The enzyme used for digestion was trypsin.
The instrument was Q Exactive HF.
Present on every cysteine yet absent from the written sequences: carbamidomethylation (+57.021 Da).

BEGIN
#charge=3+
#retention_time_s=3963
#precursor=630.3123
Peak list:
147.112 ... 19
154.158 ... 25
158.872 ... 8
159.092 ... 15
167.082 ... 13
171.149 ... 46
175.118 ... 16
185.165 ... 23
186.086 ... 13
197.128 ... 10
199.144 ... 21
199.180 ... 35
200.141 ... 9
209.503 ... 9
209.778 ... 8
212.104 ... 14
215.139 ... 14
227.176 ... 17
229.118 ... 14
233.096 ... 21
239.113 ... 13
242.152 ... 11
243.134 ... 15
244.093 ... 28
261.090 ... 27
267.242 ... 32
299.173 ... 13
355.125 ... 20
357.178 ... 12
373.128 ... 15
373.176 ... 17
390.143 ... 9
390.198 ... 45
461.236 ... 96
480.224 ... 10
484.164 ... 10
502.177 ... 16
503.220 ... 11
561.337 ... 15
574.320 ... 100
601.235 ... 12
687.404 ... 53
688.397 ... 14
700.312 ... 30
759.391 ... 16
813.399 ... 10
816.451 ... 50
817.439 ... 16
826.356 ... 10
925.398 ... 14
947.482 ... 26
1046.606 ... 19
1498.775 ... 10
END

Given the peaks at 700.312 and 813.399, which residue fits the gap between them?
The two peaks differ by 113.087; this matches leucine or isoleucine (L/I), residue mass 113.084.

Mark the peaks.
147.11 y1, 171.15 a2, 186.09 int AN, 199.14 b2, 199.18 int II-CO, 215.14 int EL-CO, 227.18 int II, 229.12 int VE, 233.10 int EM-CO, 243.13 int EL, 244.09 int EN, 261.09 int EM, 299.17 int IAN, 357.18 int NEL, 373.18 y3-NH3, 390.20 y3, 461.24 y4, 502.18 int EENE, 503.22 int ELEM, 574.32 y5, 687.40 y6, 700.31 b6, 813.40 b7, 816.45 y7, 947.48 y8

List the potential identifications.
VVEENELEMEIIANEK
Reliability: 99%